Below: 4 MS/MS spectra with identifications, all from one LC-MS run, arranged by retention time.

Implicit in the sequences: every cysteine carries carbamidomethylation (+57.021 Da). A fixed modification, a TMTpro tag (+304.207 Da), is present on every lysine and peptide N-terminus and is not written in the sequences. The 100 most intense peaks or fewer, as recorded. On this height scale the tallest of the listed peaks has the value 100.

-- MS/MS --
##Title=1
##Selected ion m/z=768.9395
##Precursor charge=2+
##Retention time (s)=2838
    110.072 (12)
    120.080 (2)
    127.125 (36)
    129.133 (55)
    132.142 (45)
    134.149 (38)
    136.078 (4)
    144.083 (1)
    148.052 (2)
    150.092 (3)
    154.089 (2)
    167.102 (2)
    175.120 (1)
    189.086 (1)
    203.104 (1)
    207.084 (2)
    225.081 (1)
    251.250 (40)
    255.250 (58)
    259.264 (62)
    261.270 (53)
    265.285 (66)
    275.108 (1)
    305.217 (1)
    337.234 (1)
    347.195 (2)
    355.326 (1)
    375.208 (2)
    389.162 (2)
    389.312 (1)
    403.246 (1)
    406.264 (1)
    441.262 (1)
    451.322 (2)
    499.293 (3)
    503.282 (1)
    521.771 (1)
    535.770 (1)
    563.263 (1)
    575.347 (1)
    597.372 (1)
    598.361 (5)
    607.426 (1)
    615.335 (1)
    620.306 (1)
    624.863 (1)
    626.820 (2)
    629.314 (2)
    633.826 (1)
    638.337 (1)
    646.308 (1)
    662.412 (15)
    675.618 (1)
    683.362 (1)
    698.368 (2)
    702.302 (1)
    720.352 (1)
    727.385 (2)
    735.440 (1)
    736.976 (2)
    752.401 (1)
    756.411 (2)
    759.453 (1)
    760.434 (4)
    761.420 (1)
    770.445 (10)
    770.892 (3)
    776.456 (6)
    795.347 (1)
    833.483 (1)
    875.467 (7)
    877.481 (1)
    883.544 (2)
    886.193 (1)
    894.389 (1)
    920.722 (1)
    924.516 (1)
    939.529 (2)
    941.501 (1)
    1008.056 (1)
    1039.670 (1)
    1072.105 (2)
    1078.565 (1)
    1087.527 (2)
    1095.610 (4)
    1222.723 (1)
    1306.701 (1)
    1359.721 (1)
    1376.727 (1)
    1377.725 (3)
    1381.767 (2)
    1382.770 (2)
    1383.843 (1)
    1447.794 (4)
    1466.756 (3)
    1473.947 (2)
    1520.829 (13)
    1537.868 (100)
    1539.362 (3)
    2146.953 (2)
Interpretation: HGVYNPNK
How sure: 0.90
Chemical formula: C57[13C]14H111N15[15N]4O18; Residues whose order the peaks leave open: P6-N7
Labelled peaks:
110.072: Imm-H
127.125: reporter ion
129.133: reporter ion
132.142: reporter ion
134.149: reporter ion
136.078: Imm-Y
451.322: y1
499.293: b2
598.361: b3
662.412: y3
760.434: precursor-NH3^2
761.420: b4
776.456: y4
875.467: b5
939.529: y5
1095.610: y7

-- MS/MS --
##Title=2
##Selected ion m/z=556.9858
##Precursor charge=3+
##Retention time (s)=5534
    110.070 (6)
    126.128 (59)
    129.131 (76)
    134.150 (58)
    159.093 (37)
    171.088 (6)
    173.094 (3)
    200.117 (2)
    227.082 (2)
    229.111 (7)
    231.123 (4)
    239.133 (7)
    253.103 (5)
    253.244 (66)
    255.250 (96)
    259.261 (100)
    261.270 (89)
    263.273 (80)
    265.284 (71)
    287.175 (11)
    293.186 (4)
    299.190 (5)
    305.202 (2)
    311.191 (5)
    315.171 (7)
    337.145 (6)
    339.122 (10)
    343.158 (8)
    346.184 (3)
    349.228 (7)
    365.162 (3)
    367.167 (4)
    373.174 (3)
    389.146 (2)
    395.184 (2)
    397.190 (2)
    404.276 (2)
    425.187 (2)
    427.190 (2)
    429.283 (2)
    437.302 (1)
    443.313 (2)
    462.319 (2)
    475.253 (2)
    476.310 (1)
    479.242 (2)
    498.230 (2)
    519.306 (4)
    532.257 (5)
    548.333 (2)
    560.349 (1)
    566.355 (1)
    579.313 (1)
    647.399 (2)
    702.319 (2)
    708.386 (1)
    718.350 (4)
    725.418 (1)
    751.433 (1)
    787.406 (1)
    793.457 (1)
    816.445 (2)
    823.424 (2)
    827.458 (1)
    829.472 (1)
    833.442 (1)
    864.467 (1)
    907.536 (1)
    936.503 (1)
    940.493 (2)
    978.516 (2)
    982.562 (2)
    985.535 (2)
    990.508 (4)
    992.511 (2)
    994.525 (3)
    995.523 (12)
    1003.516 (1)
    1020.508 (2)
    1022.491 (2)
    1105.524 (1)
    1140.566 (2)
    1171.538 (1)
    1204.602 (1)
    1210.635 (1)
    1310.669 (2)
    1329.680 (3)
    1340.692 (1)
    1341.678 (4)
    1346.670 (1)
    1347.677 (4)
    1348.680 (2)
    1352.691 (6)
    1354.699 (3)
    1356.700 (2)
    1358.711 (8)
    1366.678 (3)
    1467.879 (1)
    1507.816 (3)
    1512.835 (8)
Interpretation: VDKWWGNR
How sure: 0.90
Chemical formula: C65[13C]14H119N17[15N]4O18; Residues whose order the peaks leave open: G6-R8
Labelled peaks:
126.128: reporter ion
129.131: reporter ion
134.150: reporter ion
159.093: Imm-W
346.184: y3
404.276: b1
476.310: b3^2
519.306: b2
532.257: y4
560.349: b4-H2O^2
718.350: y5

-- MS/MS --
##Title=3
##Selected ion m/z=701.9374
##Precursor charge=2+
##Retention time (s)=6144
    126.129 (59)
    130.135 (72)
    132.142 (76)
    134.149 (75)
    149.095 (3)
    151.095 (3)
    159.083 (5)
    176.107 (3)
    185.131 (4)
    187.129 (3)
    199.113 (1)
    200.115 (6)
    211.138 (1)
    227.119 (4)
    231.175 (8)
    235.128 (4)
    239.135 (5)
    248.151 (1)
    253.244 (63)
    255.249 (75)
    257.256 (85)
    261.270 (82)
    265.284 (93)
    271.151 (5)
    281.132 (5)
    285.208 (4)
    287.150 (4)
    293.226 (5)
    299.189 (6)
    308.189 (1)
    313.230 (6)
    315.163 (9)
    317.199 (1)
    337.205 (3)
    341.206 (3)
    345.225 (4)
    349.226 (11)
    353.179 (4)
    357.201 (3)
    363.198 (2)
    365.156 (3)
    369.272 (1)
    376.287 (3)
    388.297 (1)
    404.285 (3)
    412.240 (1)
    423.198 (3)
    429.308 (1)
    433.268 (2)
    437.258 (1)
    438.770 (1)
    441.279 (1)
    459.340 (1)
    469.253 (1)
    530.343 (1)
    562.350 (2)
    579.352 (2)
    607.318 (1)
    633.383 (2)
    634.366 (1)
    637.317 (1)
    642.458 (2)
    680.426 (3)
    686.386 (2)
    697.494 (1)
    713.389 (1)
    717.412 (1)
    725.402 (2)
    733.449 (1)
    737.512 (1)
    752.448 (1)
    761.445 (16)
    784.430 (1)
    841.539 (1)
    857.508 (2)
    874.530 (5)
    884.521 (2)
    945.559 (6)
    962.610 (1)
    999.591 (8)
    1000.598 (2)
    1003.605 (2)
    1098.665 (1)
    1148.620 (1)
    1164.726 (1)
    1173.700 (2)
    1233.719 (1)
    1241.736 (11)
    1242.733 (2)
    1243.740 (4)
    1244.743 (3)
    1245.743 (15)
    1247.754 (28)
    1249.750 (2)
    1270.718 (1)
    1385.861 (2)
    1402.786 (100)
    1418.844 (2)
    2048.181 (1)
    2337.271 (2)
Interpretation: VGTAQLALVAR
How sure: 0.90
Chemical formula: C56[13C]7H112N16[15N]2O17; Residues whose order the peaks leave open: G2-T3, V9-R11
Labelled peaks:
126.129: reporter ion
130.135: reporter ion
132.142: reporter ion
134.149: reporter ion
345.225: y3
376.287: a1
404.285: b1
441.279: y4-NH3
562.350: b3
633.383: b4
733.449: a5
761.445: b5
841.539: y8
857.508: b6-NH3
874.530: b6
945.559: b7
999.591: y10
1000.598: y10 iso1

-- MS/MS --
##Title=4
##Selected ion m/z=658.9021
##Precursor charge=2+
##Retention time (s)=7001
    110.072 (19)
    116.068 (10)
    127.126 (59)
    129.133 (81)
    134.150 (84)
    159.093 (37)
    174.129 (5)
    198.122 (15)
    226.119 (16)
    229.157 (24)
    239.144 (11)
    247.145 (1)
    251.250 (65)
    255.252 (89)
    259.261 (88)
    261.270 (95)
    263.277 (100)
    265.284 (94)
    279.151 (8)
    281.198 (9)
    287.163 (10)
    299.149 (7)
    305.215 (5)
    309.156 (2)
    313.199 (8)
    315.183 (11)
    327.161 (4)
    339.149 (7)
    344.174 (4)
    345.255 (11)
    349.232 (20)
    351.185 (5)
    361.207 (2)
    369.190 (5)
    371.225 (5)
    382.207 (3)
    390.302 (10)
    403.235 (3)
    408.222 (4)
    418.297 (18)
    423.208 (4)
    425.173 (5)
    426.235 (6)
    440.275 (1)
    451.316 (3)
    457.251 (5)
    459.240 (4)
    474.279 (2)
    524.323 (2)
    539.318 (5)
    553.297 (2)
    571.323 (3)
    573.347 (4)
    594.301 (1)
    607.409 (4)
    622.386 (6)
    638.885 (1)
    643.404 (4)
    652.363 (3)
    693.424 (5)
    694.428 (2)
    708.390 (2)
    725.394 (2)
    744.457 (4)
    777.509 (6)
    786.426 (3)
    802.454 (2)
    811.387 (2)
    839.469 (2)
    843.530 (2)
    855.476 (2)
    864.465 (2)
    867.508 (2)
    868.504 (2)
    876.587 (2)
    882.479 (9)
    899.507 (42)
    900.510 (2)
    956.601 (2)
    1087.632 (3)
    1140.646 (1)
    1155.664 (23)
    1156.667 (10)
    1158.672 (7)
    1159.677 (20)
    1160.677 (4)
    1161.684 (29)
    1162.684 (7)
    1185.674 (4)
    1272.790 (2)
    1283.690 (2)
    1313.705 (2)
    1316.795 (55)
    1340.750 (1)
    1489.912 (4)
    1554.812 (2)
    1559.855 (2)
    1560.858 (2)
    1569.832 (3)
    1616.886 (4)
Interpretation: IPQTVLWR
How sure: 0.90
Chemical formula: C56[13C]7H102N14[15N]2O14; Residues whose order the peaks leave open: W7-R8
Labelled peaks:
127.126: reporter ion
129.133: reporter ion
134.150: reporter ion
159.093: Imm-W
305.215: intact tag
344.174: y2-NH3
390.302: a1
418.297: b1
457.251: y3-NH3
474.279: y3
573.347: y4
643.404: b3
744.457: b4
802.454: y6
843.530: b5
882.479: y7-NH3
899.507: y7
900.510: y7 iso1
956.601: b6
1316.795: precursor

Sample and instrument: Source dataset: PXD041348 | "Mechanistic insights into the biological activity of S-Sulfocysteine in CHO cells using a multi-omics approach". Sample: Cricetulus griseus. The sample: run type: fraction series; strain: CHO-K1 GS; material: cells; extract: tryptic peptides, high pH reversed-phase fraction; fraction: fraction 4. For digestion, trypsin was used. Run on timsTOF Pro.